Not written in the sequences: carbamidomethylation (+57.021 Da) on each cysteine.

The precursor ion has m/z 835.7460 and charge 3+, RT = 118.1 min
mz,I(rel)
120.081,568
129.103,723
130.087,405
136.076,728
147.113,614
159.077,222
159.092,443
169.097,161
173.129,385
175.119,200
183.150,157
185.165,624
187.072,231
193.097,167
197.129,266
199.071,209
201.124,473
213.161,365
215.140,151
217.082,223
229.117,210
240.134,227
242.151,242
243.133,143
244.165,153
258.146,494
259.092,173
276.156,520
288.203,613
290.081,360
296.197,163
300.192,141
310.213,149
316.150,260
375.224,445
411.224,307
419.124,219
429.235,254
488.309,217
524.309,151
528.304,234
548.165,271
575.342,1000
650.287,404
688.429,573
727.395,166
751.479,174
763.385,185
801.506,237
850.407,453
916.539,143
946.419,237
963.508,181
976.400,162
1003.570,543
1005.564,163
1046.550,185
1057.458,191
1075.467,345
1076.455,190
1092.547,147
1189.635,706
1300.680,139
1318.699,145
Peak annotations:
147.113 → y1 +K
276.156 → y2 +E
375.224 → y3 +V
488.309 → y4 +I
575.342 → y5 +S
688.429 → y6 +I
801.506 → y7 +L
916.539 → y8 +D
1003.570 → y9 +S
1189.635 → y11 +GE
213.161 → b2 +VL
300.192 → b3 +S
429.235 → b4 +E
528.304 → b5 +V
946.419 → b8 +CEE
1075.467 → b9 +E
129.103 → y1-H2O
130.087 → y1-NH3
258.146 → y2-H2O
411.224 → b4-H2O
1057.458 → b9-H2O
185.165 → a2
159.077 → GE-CO internal
173.129 → LS-CO internal
187.072 → GE internal
199.071 → SE-H2O internal
201.124 → LS internal
215.140 → EI-CO internal
217.082 → SE internal
229.117 → EV internal
242.151 → IQ internal
243.133 → EI internal
259.092 → EE internal
290.081 → CE internal
316.150 → SEV internal
419.124 → CEE internal
548.165 → CEEE internal
First choice: VLSEVCEEEIQGESDLISIVEK
ID confidence: 0.99
Elemental formula: C106H177N25O42S; Error: -1.7 ppm; Explained intensity: 66%; Cleavages seen: 16 of 21; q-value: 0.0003; Precursor neutral mass: 2504.216 Da; Order not fixed by the main ion series: V1-L2, C6-E8, I10-Q11, G12-E13

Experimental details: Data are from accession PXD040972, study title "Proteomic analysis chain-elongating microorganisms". Recorded for this sample: organism: Clostridium kluyveri-dominated enrichment culture; material: cell pellet; medium: mineral medium. Enzymatic digestion was performed using trypsin. The instrument was Q Exactive, and the fragmentation method was HCD.